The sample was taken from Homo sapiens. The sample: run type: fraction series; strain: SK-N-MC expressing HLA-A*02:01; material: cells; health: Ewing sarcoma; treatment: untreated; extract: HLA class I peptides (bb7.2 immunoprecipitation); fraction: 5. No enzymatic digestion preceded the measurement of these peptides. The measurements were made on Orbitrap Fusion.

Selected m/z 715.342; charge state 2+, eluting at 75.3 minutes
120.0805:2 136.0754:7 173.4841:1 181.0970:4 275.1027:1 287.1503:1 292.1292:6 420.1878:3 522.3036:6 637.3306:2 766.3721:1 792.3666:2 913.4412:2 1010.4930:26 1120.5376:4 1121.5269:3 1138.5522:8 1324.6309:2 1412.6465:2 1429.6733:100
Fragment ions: 522.30 [y4]; 637.33 [y5]; 766.37 [y6]; 913.44 [y7]; 1010.49 [y8]; 1138.55 [y9]; 292.13 [b2]; 420.19 [b3]; 1324.63 [b10]; 1120.54 [y9-H2O]; 1121.53 [y9-NH3]; 275.10 [b2-NH3]; 1429.67 [p]; 792.37 [int PFEDFR]; 120.08 [imm(F)]; 136.08 [imm(Y)]
Proposed peptides: {"YQQPFEDFRIS": "99%"}
Calculated monoisotopic mass: 1428.6674 Da
Bond coverage: 7 of 10
Protein match: 1-phosphatidylinositol 4,5-bisphosphate phosphodiesterase gamma-1 (PLCG1, P19174)
Position in protein: 1253-1263
Organism: Homo sapiens
Measured neutral mass: 1428.669 Da
Residues whose order the peaks leave open: Y1-Q2, F8-I10